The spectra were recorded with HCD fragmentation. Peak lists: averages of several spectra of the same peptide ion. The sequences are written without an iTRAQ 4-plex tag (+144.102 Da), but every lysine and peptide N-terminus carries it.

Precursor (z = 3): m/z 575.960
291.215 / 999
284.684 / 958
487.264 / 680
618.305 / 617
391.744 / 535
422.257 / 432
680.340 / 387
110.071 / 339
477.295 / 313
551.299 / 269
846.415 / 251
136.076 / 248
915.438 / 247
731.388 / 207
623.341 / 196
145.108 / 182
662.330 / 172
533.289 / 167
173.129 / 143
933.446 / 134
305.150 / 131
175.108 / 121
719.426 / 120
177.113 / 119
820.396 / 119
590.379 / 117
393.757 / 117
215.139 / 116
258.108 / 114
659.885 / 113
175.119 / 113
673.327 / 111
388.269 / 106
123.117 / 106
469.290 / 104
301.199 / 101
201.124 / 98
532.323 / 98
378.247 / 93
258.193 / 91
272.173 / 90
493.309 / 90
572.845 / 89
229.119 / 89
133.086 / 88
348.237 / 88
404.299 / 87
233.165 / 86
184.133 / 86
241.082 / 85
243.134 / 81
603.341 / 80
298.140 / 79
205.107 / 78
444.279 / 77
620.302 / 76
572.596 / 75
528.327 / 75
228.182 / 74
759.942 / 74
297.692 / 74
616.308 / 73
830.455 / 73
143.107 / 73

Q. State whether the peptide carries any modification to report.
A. Nope.

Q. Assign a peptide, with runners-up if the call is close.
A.
  INDMIDSIEEMK [99%]

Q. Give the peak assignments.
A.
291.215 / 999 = y1
284.684 / 958 = unassigned
487.264 / 680 = b3
618.305 / 617 = b4
391.744 / 535 = unassigned
422.257 / 432 = y2
680.340 / 387 = y4
110.071 / 339 = unassigned
477.295 / 313 = unassigned
551.299 / 269 = y3
846.415 / 251 = b6
136.076 / 248 = unassigned
915.438 / 247 = b7-18
731.388 / 207 = b5
623.341 / 196 = unassigned
145.108 / 182 = tag ion
662.330 / 172 = y4-18
533.289 / 167 = y3-18
173.129 / 143 = internal SI-28
933.446 / 134 = b7
305.150 / 131 = unassigned
175.108 / 121 = unassigned
719.426 / 120 = unassigned
177.113 / 119 = unassigned
820.396 / 119 = unassigned
590.379 / 117 = unassigned
393.757 / 117 = unassigned
215.139 / 116 = internal IE-28
258.108 / 114 = unassigned
659.885 / 113 = unassigned
175.119 / 113 = unassigned
673.327 / 111 = unassigned
388.269 / 106 = unassigned
123.117 / 106 = unassigned
469.290 / 104 = unassigned
301.199 / 101 = unassigned
201.124 / 98 = internal SI
532.323 / 98 = unassigned
378.247 / 93 = unassigned
258.193 / 91 = b1
272.173 / 90 = unassigned
493.309 / 90 = unassigned
572.845 / 89 = unassigned
229.119 / 89 = internal ID
133.086 / 88 = unassigned
348.237 / 88 = unassigned
404.299 / 87 = unassigned
233.165 / 86 = unassigned
184.133 / 86 = unassigned
241.082 / 85 = unassigned
243.134 / 81 = internal IE
603.341 / 80 = unassigned
298.140 / 79 = unassigned
205.107 / 78 = unassigned
444.279 / 77 = unassigned
620.302 / 76 = y9(2+)
572.596 / 75 = unassigned
528.327 / 75 = unassigned
228.182 / 74 = unassigned
759.942 / 74 = unassigned
297.692 / 74 = unassigned
616.308 / 73 = unassigned
830.455 / 73 = unassigned
143.107 / 73 = unassigned

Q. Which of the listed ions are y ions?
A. y1, y2, y3, y4 and y9.

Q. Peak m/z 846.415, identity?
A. The signal at m/z 846.415 corresponds to b6, namely the first 6 residues (INDMID), charge 1+.

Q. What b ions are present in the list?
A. b1, b3, b4, b5, b6 and b7.